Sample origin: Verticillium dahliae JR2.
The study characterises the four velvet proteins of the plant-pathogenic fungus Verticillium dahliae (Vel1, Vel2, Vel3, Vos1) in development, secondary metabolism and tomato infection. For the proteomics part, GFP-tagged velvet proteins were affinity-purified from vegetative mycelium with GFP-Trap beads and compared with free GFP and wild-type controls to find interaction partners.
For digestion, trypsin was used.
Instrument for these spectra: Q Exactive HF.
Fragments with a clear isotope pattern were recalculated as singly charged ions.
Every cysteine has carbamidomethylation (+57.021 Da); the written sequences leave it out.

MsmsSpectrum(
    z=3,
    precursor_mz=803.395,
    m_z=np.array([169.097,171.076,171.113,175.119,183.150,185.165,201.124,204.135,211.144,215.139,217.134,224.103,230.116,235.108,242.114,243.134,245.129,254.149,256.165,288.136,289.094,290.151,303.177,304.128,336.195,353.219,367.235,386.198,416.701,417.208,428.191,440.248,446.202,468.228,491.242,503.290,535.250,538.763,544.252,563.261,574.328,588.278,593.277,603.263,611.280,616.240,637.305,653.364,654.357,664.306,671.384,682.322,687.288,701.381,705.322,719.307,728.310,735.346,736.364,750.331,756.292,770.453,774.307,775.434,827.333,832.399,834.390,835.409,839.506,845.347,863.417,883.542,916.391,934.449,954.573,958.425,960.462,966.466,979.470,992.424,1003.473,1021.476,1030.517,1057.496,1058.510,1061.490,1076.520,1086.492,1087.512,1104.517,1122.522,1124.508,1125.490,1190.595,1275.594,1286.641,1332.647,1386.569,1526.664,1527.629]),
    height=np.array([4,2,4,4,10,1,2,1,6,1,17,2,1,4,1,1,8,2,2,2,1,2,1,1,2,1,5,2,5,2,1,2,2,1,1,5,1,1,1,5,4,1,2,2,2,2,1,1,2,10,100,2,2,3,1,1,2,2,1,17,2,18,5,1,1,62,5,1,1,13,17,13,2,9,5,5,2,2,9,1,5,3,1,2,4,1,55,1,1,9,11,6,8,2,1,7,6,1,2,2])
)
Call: KEETDFIASTPLPFPATCQQK
Confidence in the match: 99%
Theoretical neutral mass: 2407.1730 Da
Measured neutral mass: 2407.163 Da
Fragment annotation: {"y7": 832.399, "y9": 1076.520, "b7": 863.417, "int(PF-CO)": 217.134, "b6": 750.331, "b10": 1122.522, "y5": 664.306, "int(PL-CO)": 183.150, "b8": 934.449, "b10-H2O": 1104.517, "y8": 979.470, "int(PF)": 245.129, "y11": 1286.641, "b12": 1332.647, "int(PL)": 211.144, "y7²⁺": 416.701, "b18²⁺": 1003.473, "y4": 563.261, "int(PA)": 169.097, "y9-H2O": 1058.510, "b9": 1021.476, "y6": 735.346, "b5": 603.263, "y3-NH3": 386.198, "y9²⁺": 538.763, "int(CQ)": 289.094}